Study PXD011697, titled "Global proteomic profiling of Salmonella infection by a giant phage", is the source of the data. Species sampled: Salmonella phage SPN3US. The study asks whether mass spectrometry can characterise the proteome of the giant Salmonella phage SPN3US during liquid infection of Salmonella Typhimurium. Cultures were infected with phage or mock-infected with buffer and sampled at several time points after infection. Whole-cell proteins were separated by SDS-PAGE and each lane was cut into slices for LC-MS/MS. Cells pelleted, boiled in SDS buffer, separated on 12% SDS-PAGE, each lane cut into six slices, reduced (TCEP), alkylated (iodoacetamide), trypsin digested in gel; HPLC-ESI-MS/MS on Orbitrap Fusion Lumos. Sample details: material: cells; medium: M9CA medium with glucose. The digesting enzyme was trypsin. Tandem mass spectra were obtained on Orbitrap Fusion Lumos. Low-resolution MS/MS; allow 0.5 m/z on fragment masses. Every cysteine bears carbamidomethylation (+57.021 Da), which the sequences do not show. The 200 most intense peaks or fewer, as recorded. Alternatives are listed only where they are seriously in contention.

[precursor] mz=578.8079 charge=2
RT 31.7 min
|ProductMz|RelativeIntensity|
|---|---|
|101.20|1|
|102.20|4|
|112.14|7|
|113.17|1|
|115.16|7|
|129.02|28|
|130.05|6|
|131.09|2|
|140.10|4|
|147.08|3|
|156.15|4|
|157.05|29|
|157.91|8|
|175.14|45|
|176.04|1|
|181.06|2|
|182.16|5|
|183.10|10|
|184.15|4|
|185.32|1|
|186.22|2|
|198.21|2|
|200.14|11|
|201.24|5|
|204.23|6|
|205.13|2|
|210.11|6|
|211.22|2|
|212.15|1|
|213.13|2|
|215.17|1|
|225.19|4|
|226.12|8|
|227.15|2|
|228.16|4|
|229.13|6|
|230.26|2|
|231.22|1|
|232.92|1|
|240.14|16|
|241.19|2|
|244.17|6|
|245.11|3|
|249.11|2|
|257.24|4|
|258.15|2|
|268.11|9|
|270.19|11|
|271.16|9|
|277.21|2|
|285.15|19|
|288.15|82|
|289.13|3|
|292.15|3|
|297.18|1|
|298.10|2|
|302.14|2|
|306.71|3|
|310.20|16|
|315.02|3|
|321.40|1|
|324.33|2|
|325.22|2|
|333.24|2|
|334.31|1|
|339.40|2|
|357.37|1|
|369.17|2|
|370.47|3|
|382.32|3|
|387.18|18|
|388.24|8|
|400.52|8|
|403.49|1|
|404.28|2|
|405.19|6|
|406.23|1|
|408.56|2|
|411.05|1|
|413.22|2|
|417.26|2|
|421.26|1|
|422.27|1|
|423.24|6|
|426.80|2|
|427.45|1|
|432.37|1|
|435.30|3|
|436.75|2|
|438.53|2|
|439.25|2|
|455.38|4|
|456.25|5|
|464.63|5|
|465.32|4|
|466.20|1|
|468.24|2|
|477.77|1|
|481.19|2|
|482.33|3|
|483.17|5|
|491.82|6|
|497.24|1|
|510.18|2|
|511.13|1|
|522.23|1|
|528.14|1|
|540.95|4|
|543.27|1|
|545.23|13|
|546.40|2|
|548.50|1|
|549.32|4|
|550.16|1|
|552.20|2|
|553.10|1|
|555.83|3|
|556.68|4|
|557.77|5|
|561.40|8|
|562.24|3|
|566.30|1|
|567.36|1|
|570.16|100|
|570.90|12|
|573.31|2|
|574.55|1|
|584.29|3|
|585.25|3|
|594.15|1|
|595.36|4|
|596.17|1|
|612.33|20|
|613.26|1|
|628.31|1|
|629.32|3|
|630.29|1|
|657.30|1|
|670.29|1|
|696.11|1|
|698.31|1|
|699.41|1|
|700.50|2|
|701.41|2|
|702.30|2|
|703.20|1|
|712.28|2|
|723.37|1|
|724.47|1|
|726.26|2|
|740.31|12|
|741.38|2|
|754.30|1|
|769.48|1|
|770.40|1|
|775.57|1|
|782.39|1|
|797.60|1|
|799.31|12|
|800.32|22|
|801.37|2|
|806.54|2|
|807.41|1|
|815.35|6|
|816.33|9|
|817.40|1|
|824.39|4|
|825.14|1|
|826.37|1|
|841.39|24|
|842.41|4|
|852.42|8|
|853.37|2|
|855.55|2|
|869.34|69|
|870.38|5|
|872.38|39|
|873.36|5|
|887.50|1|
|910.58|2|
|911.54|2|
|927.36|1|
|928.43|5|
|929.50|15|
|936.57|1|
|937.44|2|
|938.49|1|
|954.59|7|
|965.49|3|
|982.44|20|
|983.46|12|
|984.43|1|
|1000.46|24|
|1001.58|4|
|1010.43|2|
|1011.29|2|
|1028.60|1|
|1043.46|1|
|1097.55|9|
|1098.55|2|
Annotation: 175.14 = y1 | 288.15 = y2 | 545.23 = y4 | 872.38 = y7 | 1000.46 = y8 | 285.15 = b2 | 382.32 = b3 | 483.17 = b4 | 612.33 = b5 | 740.31 = b6 | 869.34 = b7 | 982.44 = b8 | 157.05 = y1-H2O | 270.19 = y2-H2O | 268.11 = b2-NH3 | 852.42 = b7-NH3 | 965.49 = b8-NH3 | 129.02 = a1 | 584.29 = a5 | 841.39 = a7 | 570.16 = prec-H2O 2+ | 546.40 = y4 13C | 613.26 = b5 13C | 741.38 = b6 13C | 853.37 = b7-NH3 13C | 870.38 = b7 13C | 873.36 = y7 13C | 1001.58 = y8 13C
Assignment: RQPTEQELR (99%)
Mods: none | Molecular formula: C47H81N17O17 | Calculated mass: 1155.5996 Da | Error: +1.4 ppm | Intensity explained: 50% | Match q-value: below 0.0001 | Order not shown by the fragments: none